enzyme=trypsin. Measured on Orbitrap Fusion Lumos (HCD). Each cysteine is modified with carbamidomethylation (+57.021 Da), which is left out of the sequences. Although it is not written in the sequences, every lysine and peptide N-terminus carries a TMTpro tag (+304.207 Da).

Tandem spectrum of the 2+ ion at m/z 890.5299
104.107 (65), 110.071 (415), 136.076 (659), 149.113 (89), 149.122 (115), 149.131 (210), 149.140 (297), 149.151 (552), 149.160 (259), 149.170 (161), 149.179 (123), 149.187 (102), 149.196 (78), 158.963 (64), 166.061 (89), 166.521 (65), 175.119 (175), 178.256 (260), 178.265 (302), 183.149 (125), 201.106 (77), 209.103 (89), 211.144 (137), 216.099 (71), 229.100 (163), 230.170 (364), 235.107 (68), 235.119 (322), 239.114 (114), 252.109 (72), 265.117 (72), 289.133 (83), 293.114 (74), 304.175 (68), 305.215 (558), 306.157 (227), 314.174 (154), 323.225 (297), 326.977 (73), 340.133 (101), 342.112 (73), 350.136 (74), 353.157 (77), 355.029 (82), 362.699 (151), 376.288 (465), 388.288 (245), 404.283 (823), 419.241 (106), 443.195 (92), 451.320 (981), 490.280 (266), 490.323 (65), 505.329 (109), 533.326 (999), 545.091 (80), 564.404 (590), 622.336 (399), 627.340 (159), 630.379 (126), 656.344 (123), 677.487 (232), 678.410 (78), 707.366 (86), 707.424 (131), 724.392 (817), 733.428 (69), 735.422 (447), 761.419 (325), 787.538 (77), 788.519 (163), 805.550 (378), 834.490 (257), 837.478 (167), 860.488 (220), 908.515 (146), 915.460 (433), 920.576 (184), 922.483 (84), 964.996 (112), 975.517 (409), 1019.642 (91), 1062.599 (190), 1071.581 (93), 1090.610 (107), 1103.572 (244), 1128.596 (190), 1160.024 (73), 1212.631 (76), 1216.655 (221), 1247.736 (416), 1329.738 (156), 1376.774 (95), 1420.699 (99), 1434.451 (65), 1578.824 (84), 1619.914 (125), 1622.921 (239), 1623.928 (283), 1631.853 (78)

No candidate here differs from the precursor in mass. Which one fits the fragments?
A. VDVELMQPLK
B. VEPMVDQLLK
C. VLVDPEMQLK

Answer: B (VEPMVDQLLK). For the b and y ions, the match counts are 7 for A, 17 for B and 6 for C.

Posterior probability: 99%
Annotation:
451.320 → y1 +K
564.404 → y2 +L
677.487 → y3 +L
805.550 → y4 +Q
920.576 → y5 +D
1019.642 → y6 +V
1247.736 → y8 +PM
1376.774 → y9 +E
404.283 → b1 +V
533.326 → b2 +E
630.379 → b3 +P
761.419 → b4 +M
860.488 → b5 +V
975.517 → b6 +D
1103.572 → b7 +Q
1216.655 → b8 +L
1329.738 → b9 +L
787.538 → y4-H2O
788.519 → y4-NH3
376.288 → a1
505.329 → a2
733.428 → a4
443.195 → PMVD internal
305.215 → intact tag